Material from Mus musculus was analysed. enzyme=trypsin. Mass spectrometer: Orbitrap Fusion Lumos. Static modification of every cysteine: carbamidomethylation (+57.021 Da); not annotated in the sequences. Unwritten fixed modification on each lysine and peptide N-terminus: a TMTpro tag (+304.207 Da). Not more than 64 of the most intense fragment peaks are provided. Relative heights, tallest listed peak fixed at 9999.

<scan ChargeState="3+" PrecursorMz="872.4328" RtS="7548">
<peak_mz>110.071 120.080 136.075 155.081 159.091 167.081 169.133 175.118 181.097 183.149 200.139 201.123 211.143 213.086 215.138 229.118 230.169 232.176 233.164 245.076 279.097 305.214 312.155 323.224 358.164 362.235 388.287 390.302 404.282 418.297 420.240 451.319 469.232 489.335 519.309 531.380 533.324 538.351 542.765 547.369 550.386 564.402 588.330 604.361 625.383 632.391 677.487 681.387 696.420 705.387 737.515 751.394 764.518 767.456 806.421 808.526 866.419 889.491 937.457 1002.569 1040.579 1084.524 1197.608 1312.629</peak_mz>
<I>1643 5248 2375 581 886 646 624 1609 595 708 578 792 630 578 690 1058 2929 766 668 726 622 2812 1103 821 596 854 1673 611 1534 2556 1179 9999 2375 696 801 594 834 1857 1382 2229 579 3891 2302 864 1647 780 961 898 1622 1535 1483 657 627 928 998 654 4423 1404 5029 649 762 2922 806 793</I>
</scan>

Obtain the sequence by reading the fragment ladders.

The precursor ion at m/z 872.4328 carries charge 3+, so its neutral mass is 2614.277 Da.

y series, C-terminal residue first, counted from water plus a proton (19.018):
y1 451.319: +432.301 = K(+304.21)
y2 538.351: +87.032 = S
y3 625.383: +87.032 = S
y4 696.420: +71.037 = A
y5 767.456: +71.036 = A
Taking the last y ion from MH+ leaves 1847.83 = a stretch that the mass alone does not identify

b fragments, read from the N-terminus, starting with one proton (1.007):
b1 362.235: +361.228 = G with the terminal +304.21
b3 588.330: +226.095 = possibly E + P (order not shown)
b4 751.394: +163.064 = Y
b5 866.419: +115.025 = D
b6 937.457: +71.038 = A
b7 1084.524: +147.067 = F
b8 1197.608: +113.084 = L/I
b9 1312.629: +115.021 = D

The complement of y 767.456 lies 536.21 from b 1312.629: a stretch that the mass alone does not identify

Putting the steps together: G<gap 226.095>YDAFLD<gap 536.21>AASSK. This is not a full sequence. L is written for L/I.

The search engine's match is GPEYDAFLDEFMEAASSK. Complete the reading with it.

226.095 Da is PE, whose residues add up to 226.095.
536.21 Da is EFME, whose residues add up to 536.194.
Whole peptide: calculated 2614.276 Da, measured 2614.277.

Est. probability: 99%
Fragment ions: 120.080 imm F | 136.075 imm Y | 201.123 int. LD-CO | 229.118 int. LD | 245.076 int. DE | 279.097 int. YD | 305.214 tag ion | 362.235 b1+ | 451.319 y1+ | 538.351 y2+ | 588.330 b3+ | 625.383 y3+ | 696.420 y4+ | 751.394 b4+ | 767.456 y5+ | 866.419 b5+ | 937.457 b6+ | 1084.524 b7+ | 1197.608 b8+ | 1312.629 b9+